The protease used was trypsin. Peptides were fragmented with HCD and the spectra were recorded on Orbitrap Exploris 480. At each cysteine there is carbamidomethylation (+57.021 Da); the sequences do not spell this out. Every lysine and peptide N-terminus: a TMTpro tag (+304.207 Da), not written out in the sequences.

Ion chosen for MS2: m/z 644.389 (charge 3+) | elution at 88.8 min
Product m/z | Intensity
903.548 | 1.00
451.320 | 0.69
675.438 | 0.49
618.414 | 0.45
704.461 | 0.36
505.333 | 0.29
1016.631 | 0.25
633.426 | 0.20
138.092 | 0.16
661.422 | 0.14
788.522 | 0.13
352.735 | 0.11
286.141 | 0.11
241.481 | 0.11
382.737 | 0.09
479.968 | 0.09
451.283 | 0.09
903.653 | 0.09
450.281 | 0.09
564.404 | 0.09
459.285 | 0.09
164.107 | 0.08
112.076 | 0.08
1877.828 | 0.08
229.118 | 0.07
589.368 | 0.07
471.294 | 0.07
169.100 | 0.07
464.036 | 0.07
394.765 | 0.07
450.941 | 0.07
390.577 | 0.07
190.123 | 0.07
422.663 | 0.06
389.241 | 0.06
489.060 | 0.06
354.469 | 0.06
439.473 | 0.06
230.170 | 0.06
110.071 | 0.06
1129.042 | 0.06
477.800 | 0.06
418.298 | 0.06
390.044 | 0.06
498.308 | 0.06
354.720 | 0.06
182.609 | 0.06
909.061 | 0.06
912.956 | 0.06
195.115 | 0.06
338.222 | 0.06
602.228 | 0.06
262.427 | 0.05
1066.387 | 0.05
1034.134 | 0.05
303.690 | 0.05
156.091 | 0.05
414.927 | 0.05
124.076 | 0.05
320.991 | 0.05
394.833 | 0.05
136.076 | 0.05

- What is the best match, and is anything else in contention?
  SLLGLDLLAS(+79.97)LK, near certain

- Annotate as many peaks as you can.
  903.548 [b6], 451.320 [y1], 675.438 [b4], 618.414 [b3], 704.461 [y4-H3PO4], 505.333 [b2], 1016.631 [b7], 633.426 [y3-H3PO4], 788.522 [b5], 352.735 [y4-H3PO4²⁺], 286.141 [internal GLD], 564.404 [y2], 229.118 [internal LD]

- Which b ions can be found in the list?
  b2, b3, b4, b5, b6 and b7.

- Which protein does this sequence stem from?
  Pre-mRNA-splicing factor ATP-dependent RNA helicase PRP16 (DHX38, Q92620), residues 47 to 58.